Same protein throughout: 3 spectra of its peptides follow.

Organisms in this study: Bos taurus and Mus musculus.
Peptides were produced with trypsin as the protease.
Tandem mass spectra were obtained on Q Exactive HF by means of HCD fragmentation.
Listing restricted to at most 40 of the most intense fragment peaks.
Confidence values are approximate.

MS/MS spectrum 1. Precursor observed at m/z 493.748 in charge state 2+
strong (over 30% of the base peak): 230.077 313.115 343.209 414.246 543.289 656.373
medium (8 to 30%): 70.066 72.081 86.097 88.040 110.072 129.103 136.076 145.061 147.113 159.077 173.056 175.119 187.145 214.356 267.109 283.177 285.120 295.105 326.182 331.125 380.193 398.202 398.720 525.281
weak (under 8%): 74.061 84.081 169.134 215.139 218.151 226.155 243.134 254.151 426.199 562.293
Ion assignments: {"70.066": "P immonium", "74.061": "T immonium", "86.097": "L/I immonium", "88.040": "a1", "145.061": "a2", "159.077": "int GT", "173.056": "b2", "175.119": "y1", "187.145": "int TL-CO", "215.139": "int TL", "230.077": "b3", "243.134": "int LE", "313.115": "b4-H2O", "326.182": "y3-NH3", "331.125": "b4", "343.209": "y3", "398.720": "y8-H2O^2+", "414.246": "y4", "426.199": "b5-H2O", "525.281": "y5-H2O", "543.289": "y5", "656.373": "y6"}
First choice: DGGTLEAPAR
Assignment confidence: 99%
Alternative assignments: none in contention

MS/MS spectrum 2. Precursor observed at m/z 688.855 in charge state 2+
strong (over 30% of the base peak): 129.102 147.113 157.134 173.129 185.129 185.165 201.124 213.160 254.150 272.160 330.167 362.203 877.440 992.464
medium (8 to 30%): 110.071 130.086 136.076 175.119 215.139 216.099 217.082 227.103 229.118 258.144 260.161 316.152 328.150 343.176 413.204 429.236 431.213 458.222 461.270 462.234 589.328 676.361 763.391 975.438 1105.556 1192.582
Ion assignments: {"129.102": "y1-H2O", "130.086": "y1-NH3", "147.113": "y1", "157.134": "a2", "173.129": "int LS-CO", "185.129": "b2", "201.124": "int LS", "216.099": "int SQ", "229.118": "int LD", "254.150": "b3-H2O", "258.144": "y2-NH3", "272.160": "b3", "316.152": "int SLD", "330.167": "y6-NH3^2+", "362.203": "y3", "429.236": "int LSLD", "461.270": "y4", "589.328": "y5", "676.361": "y6", "763.391": "y7", "877.440": "y8", "975.438": "y9-NH3", "992.464": "y9", "1105.556": "y10", "1192.582": "y11"}
First choice: ALSLDNSSQVSQK
Assignment confidence: 99%
Alternative assignments: none in contention

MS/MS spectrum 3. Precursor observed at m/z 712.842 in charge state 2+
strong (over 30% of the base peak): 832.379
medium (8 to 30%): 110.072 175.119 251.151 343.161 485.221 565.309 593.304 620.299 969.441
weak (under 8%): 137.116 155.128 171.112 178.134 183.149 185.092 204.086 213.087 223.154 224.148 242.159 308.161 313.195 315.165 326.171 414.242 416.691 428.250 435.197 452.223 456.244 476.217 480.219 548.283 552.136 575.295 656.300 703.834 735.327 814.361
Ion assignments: {"110.072": "H immonium", "171.112": "b2", "175.119": "y1", "185.092": "int PD-CO", "213.087": "int PD", "223.154": "int LH-CO", "251.151": "int LH", "315.165": "a4", "343.161": "b4", "416.691": "y8^2+", "428.250": "a5", "456.244": "b5", "476.217": "y9-H2O^2+", "485.221": "y9^2+", "565.309": "a6", "575.295": "b6-H2O", "593.304": "b6", "620.299": "y6", "656.300": "y13^2+", "703.834": "precursor-H2O^2+", "735.327": "y7", "814.361": "y8-H2O", "832.379": "y8", "969.441": "y9"}
First choice: LGGDLHPDATSGER
Assignment confidence: 99%
Alternative assignments: none in contention

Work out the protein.
Retinitis pigmentosa 1-like 1 protein (Rp1l1, Q8CGM2, Mus musculus).